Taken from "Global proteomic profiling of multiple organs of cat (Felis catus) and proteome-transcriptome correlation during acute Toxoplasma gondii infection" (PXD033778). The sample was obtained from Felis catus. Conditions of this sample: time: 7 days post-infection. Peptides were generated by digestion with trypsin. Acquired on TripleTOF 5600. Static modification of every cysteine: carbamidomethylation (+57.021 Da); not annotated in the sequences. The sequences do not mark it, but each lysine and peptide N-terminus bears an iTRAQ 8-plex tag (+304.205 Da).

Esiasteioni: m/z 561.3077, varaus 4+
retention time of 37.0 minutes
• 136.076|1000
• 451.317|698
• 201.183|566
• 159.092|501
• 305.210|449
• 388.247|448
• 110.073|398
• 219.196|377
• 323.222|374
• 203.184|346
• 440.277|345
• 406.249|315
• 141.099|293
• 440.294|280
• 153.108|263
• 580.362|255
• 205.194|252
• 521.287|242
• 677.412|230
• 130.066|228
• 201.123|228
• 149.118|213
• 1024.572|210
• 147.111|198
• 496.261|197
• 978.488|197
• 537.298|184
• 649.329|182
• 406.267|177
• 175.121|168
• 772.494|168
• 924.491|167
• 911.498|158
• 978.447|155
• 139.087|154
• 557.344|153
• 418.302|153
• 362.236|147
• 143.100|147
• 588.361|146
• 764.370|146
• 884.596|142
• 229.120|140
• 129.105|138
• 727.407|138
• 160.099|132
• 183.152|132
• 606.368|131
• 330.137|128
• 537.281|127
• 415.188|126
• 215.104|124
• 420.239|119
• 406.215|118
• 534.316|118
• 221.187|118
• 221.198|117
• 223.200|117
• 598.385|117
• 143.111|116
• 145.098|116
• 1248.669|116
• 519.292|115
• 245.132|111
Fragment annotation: 451.317 y1 +K, 406.267 b1 +T, 537.298 b2 +M, 911.498 b5 +LFN, 1024.572 b6 +I, 1248.669 b8 +HS, 519.292 b2-H2O, 110.073 imm. H, 159.092 imm. W, 305.210 intact tag
Best hit: TMLFNIHSLEWDK (0.99)
Calculated mass: 2241.2077 Da
Share of listed intensity explained: 21%
Bond coverage: 6 of 12
Precursor neutral mass: 2241.202 Da
Stretches of unproven order: L3-N5, H7-S8, L9-D12